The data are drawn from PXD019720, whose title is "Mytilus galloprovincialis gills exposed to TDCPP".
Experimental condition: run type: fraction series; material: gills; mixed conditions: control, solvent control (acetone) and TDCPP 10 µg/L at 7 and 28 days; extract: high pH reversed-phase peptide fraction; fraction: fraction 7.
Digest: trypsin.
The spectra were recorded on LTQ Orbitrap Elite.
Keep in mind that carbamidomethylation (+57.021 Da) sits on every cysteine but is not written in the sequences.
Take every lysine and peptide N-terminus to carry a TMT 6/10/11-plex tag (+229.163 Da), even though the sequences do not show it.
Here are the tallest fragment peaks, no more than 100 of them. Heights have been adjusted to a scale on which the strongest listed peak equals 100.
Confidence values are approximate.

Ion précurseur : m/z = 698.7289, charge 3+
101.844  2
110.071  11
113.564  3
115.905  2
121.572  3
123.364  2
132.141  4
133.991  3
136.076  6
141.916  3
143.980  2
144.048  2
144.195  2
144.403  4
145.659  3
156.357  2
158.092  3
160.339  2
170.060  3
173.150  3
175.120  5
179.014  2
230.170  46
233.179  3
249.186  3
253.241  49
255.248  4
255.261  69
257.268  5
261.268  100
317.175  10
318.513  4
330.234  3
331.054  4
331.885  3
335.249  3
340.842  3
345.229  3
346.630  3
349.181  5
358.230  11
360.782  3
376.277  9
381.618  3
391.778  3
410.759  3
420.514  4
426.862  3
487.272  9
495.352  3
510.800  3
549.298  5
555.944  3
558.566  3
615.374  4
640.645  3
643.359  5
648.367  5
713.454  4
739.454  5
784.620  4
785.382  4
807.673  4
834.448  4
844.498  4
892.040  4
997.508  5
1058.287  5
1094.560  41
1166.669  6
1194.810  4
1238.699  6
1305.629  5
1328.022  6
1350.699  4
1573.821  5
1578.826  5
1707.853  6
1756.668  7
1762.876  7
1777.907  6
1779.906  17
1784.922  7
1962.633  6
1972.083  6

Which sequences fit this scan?
QEVGKPYWVTVSSR 99%

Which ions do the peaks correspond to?
cleaved tag 230.17
y_9 1094.56
b_1 358.23
b_2 487.27
imm(Y) 136.08
y_6 648.37
y_5 549.30
y_1 175.12
y_3 349.18
y_8 997.51
b_4 643.36
y_7 834.45
a_1 330.23
y_1-NH3 158.09

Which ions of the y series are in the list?
y1, y3, y5, y6, y7, y8 and y9.

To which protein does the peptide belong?
non-specific serine/threonine protein kinase (MGAL_10B021125, A0A8B6EEP5), residues 3389 to 3402 (other genes whose proteins hold it: 1).

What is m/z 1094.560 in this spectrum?
At m/z 1094.560: y_9, corresponding to the last 9 residues (PYWVTVSSR), charge 1+.